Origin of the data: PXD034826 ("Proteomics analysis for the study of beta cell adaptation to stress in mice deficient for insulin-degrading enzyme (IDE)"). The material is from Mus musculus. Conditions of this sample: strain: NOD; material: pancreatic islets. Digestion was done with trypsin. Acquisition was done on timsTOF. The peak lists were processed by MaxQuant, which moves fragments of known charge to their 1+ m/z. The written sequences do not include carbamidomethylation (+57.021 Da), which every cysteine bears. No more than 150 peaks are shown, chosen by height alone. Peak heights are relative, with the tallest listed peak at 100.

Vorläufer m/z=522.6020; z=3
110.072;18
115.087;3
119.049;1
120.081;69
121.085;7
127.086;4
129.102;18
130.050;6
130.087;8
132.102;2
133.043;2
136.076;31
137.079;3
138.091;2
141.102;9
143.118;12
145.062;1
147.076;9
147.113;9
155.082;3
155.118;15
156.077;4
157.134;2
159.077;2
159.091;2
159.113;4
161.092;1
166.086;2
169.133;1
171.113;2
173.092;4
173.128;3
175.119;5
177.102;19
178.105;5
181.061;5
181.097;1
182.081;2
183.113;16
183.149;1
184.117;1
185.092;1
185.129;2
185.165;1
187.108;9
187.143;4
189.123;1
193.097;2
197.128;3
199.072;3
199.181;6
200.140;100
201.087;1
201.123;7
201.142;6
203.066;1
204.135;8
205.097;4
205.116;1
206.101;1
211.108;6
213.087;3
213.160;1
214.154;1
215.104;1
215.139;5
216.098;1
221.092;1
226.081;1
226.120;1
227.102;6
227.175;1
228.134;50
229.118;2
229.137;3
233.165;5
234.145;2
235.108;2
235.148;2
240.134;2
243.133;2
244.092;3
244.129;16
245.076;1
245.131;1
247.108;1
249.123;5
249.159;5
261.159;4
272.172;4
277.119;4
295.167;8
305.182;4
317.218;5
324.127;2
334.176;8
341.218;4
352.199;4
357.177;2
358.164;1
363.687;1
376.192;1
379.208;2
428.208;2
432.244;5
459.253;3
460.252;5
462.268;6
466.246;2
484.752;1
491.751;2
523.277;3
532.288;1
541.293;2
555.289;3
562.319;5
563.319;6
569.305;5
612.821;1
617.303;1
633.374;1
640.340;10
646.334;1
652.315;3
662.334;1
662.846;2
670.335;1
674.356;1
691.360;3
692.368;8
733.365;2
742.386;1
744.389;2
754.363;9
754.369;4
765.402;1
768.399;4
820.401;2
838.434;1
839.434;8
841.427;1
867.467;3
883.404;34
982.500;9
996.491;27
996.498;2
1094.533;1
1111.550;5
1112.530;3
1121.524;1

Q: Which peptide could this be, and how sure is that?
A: NLNLEDVQAHDLGK
ID confidence: 98%

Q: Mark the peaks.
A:
110.072 → imm. H
129.102 → y1-H2O+
130.087 → y1-NH3+
147.113 → y1+
159.113 → y3++
187.108 → y2-NH3+
200.140 → a2+
201.142 → a2+ 13C
204.135 → y2+
211.108 → b2-NH3+
228.134 → b2+
229.137 → b2+ 13C
317.218 → y3+
341.218 → internal LNL
357.177 → internal NLE
358.164 → internal LED
376.192 → y7-NH3++
432.244 → y4+
491.751 → y9++
569.305 → y5+
612.821 → y11++
640.340 → y6+
768.399 → y7+
867.467 → y8+
982.500 → y9+
1111.550 → y10+

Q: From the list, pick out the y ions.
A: y1, y2, y3, y4, y5, y6, y7, y8, y9, y10 and y11.

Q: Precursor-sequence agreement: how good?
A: Theoretical m/z 522.6021; mass error -0.2 ppm.